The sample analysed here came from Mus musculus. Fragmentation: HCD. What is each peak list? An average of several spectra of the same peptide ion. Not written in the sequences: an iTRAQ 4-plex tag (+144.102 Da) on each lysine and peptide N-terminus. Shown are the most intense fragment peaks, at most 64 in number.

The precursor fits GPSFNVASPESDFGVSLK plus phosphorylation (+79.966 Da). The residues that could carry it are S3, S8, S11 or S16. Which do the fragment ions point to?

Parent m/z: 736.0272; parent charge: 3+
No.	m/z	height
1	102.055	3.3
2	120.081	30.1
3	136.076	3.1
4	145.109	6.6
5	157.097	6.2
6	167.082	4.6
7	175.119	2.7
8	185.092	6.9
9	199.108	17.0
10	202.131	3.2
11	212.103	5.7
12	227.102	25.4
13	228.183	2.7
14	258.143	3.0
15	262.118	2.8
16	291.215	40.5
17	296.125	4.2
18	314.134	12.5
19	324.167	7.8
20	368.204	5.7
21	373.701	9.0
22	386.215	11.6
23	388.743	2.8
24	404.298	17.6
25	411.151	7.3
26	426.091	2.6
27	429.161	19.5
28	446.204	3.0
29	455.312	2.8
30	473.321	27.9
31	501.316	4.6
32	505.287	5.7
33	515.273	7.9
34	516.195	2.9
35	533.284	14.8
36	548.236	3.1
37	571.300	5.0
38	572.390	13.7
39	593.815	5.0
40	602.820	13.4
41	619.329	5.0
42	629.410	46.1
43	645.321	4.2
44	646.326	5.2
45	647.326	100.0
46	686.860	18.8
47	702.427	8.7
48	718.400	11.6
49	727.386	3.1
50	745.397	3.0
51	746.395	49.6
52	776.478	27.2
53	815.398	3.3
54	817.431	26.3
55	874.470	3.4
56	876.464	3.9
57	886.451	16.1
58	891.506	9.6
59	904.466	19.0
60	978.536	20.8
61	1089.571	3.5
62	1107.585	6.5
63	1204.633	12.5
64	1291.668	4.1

Ion evidence (y3 at 571.300 and y5 at 727.386) fits S16, not S11. y3 at 571.300, y5 at 727.386 and b8 at 904.466 will fit S16 but will not fit S8. b5 at 647.326, b6 at 746.395 and b7 at 817.431: consistent with S16, not with S3. The site is S16: GPSFNVASPESDFGVS(ph)LK.

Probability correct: 99%
Ions assigned: 102.055 imm. E; 120.081 imm. F; 145.109 cleaved tag; 157.097 int(GV); 167.082 int(PS-H2O); 185.092 int(PS); 199.108 int(PE-CO); 202.131 b1; 227.102 int(PE); 258.143 int(VAS); 262.118 int(FN); 291.215 y1; 296.125 int(SPE-H2O); 314.134 int(SPE); 368.204 b3-H2O; 386.215 b3; 388.743 y6-H3PO4++; 404.298 y2; 429.161 int(PESD); 446.204 int(PSFN); 473.321 y3-H3PO4; 505.287 a4; 515.273 b4-H2O; 533.284 b4; 571.300 y3; 572.390 y4-H3PO4; 602.820 y10-H3PO4++; 619.329 a5; 629.410 y5-H3PO4; 647.326 b5; 718.400 a6; 727.386 y5; 746.395 b6; 776.478 y6-H3PO4; 817.431 b7; 876.464 a8; 886.451 b8-H2O; 891.506 y7-H3PO4; 904.466 b8; 978.536 y8-H3PO4; 1107.585 y9-H3PO4; 1204.633 y10-H3PO4; 1291.668 y11-H3PO4